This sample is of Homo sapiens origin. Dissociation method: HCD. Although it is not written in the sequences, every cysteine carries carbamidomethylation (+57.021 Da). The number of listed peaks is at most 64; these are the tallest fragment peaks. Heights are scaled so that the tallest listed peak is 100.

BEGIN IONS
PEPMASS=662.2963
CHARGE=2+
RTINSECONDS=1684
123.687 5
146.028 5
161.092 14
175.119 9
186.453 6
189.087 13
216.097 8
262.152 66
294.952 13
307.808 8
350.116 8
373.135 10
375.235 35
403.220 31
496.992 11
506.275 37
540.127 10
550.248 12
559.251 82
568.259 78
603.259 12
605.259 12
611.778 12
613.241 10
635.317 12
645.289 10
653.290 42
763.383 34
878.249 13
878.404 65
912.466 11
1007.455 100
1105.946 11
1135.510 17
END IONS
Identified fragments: 175.119 y1 +R; 262.152 y2 +S; 375.235 y3 +L; 506.275 y4 +M; 635.317 y5 +E; 763.383 y6 +Q; 878.404 y7 +D; 1007.455 y8 +E; 1135.510 y9 +Q; 568.259 y9^2+; 611.778 y10^2+ +S; 189.087 b2 +TS; 559.251 y9-H2O^2+; 603.259 y10-NH3^2+; 161.092 a2; 653.290 precursor-H2O^2+; 216.097 internal SQ; 373.135 internal QED
Ranking:
- TSQEDQEMLSR: 99%
Modified residues: none
Precursor error: +0.6 ppm
Source protein: DNA replication licensing factor MCM5 (MCM5, P33992)
Protein positions: 664-674
Order not shown by the fragments: none